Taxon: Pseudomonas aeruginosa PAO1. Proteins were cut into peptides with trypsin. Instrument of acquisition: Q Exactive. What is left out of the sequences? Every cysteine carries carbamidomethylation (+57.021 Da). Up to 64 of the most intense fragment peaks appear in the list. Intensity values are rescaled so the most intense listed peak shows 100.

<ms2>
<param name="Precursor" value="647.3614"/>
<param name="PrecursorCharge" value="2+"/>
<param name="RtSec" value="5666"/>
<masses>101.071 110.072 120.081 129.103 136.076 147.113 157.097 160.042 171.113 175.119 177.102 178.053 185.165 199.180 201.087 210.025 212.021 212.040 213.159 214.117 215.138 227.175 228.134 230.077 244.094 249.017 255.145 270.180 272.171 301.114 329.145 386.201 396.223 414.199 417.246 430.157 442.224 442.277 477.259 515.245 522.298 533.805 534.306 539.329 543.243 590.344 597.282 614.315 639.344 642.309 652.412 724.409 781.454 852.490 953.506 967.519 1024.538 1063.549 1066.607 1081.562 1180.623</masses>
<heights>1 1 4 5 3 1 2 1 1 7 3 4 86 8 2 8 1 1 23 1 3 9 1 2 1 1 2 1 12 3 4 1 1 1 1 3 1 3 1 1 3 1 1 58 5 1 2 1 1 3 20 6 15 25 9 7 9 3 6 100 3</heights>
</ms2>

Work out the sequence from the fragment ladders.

At charge 2+, a precursor m/z of 647.3614 gives a neutral mass of 1292.708 Da.

y series, C-terminal residue first, counted from water plus a proton (19.018):
y1 175.119: +156.101 = R
y2 272.171: +97.052 = P
y4 442.277: +170.106 = a mass that would fit A + V, or G + L/I
y5 539.329: +97.052 = P
y6 652.412: +113.083 = L/I
y7 781.454: +129.042 = E
y8 852.490: +71.036 = A
y9 967.519: +115.029 = D
y10 1024.538: +57.019 = G
y11 1081.562: +57.024 = G
y12 1180.623: +99.061 = V
Last y -> MH+ (whole peptide): 113.09 = L/I

Take a proton (1.007) as the start and read the b series from the N-terminus:
b2 213.159: +212.152 = a mass that would fit L/I + V
b3 270.180: +57.021 = G
b5 442.224: +172.044 = a mass that would fit D + G
b7 642.309: +200.085 = a mass that would fit A + E

Reading, N- to C-terminus: LVGGDAELP[170.106 Da]PR (unresolved stretches are given as masses). Mass does not tell L from I, so L stands for either.

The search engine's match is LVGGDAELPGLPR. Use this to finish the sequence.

170.106 Da is GL, whose residues add up to 170.106.
The whole peptide comes to 1292.709 Da, against 1292.708 measured.

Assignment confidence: high, 99%
Fragment matches: y11 (1081.562), a2 (185.165), y5 (539.329), y8 (852.490), b2 (213.159), y6 (652.412), y7 (781.454), y2 (272.171), y10 (1024.538), y9 (967.519), y1 (175.119), internal-VG-CO (129.103), internal-VGGD (329.145), internal-GGDA (301.114), b7 (642.309), y11-H2O (1063.549), y4 (442.277), y5-NH3 (522.298), y12 (1180.623), internal-GGD (230.077), internal-AE (201.087), internal-VG (157.097), y2-NH3 (255.145), b5 (442.224), b3 (270.180), internal-VGG (214.117), internal-GDA (244.094), internal-GL (171.113), a7 (614.315)